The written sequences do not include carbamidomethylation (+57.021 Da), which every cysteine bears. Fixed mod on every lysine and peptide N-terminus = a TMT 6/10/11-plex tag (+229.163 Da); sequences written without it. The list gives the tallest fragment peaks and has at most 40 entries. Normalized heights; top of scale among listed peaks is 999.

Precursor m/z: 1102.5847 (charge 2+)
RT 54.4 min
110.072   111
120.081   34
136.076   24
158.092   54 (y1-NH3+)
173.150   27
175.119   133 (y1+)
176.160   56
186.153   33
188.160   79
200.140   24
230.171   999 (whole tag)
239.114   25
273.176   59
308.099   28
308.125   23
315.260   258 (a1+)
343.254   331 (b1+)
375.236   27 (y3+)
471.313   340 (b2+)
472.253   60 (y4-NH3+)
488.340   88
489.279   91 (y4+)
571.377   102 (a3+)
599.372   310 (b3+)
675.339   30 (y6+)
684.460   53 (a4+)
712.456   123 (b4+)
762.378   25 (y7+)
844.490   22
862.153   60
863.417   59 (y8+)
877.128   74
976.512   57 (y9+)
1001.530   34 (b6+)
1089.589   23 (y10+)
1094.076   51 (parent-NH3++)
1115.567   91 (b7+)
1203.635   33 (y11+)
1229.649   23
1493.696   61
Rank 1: IQQICENILTSGENLSR
Confidence: 0.99
Modifications: only the fixed ones | Formula: C89[13C]4H159N26[15N]O32S | Calculated monoisotopic mass: 2203.1470 Da | Intensity explained: 79% | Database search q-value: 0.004 | Source protein: Glutathione S-transferase LANCL1 (Lancl1, O89112) | Organism: Mus musculus

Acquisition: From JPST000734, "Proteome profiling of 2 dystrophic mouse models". The origin of the sample is Mus musculus. Conditions of this sample: strain: C57BL/6 background; material: tibialis anterior muscle; health: mixed: healthy and Duchenne muscular dystrophy models; time: 16 weeks of age; multiplexed genotypes: wild type, mdx, mdx52 (3 mice each); fraction: IEF fraction 50. Enzyme: trypsin. Acquired on Q Exactive with HCD.